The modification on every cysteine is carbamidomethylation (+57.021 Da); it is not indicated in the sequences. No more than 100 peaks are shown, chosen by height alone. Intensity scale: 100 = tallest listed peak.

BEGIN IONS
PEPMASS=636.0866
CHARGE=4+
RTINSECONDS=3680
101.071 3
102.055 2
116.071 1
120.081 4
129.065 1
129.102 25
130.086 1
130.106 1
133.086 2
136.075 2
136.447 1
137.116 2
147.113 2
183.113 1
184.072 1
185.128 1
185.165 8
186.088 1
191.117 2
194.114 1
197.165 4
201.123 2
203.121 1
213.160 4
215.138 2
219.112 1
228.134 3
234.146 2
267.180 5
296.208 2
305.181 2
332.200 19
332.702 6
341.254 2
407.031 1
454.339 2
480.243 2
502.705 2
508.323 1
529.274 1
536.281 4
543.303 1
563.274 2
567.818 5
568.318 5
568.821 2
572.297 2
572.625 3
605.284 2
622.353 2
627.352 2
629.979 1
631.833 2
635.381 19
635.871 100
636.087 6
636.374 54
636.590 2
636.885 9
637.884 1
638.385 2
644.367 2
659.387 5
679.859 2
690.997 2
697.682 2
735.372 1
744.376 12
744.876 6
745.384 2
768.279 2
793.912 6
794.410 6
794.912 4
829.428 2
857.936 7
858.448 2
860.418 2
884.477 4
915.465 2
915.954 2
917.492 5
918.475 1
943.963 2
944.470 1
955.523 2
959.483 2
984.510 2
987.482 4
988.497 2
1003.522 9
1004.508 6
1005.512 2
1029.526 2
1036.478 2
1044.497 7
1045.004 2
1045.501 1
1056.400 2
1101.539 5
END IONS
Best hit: KLVINSGN(deam)GAVEDRKPSGLNGEASK [0.99]
Theoretical neutral mass: 2540.3194 Da
Matched intensity: 27%
Bonds covered: 15 of 24
From protein: CD44 antigen (CD44, P16070)
Location: 681-705
Organism: Homo sapiens
Precursor neutral mass: 2540.317 Da
Annotated peaks: 129.102 (y1-18) | 744.376 (y14^2) | 1044.497 (y21^2) | 857.936 (y17^2) | 793.912 (y15^2) | 794.410 (y15^2+i) | 744.876 (y14^2+i) | 636.087 (precursor^4) | 884.477 (b9) | 987.482 (y20^2) | 794.912 (y15^2+2i) | 228.134 (GAV internal) | 1045.004 (y21^2+i) | 955.523 (b10) | 454.339 (b4) | 943.963 (y19^2) | 147.113 (y1) | 605.284 (y6) | 341.254 (b3) | 480.243 (y10^2) | 631.833 (precursor-17^4) | 959.483 (y10) | 305.181 (y3) | 679.859 (y13^2) | 102.055 (Imm-E) | 915.465 (y18^2) | 572.297 (y17^3) | 745.384 (y14^2+2i) | 234.146 (y2) | 829.428 (y16^2) | 638.385 (b6-17) | 944.470 (y19^2+i) | 529.274 (EDRK internal) | 1045.501 (y21^2+2i) | 735.372 (y14-18^2) | 130.106 (y1-18+i) | 130.086 (y1-17)

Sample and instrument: organism=Homo sapiens. Digested with trypsin. The data were collected using HCD fragmentation.